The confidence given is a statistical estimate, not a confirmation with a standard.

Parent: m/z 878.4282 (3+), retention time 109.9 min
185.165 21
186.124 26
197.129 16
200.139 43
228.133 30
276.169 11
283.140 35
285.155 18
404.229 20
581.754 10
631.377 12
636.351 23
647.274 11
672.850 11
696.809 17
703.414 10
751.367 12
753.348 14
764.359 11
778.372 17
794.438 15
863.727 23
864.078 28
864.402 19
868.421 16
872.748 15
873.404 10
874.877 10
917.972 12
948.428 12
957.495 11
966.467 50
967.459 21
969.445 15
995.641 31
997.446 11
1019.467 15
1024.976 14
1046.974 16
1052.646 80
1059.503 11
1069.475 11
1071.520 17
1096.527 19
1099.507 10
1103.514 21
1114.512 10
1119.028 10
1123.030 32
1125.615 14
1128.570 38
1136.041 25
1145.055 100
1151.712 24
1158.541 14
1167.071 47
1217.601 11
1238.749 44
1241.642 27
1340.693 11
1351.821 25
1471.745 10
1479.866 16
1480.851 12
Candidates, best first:
- DGKPVVTPSQDMVLGNYYLTLER + a potassium ion in place of a proton (+37.956 Da) (site open) - possible
Measured neutral mass: 2632.263 Da
Ion assignments:
* 283.14 = b3-H2O+
* 285.16 = internal LGN
* 581.75 = b11++
* 631.38 = y5+
* 647.27 = b12++
* 696.81 = b13++
* 753.35 = b14++
* 778.37 = y20+++
* 794.44 = b8+
* 872.75 = precursor-NH3+++
* 957.50 = y7+
* 1019.47 = y17++
* 1071.52 = y8+
* 1128.57 = y9+
* 1158.54 = y20-NH3++
* 1167.07 = y20++
* 1241.64 = y10+
* 1340.69 = y11+
* 1471.75 = y12+

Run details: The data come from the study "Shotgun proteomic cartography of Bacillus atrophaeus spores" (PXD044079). Sample organism: Bacillus atrophaeus ATCC 9372. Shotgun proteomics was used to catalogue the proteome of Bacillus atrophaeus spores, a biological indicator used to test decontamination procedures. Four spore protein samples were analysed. Experimental condition: strain: ATCC 9372; material: spores; extract: SDS-PAGE single band, trypsin digest. Digestion of the proteins employed trypsin. MS/MS acquired on Q Exactive HF.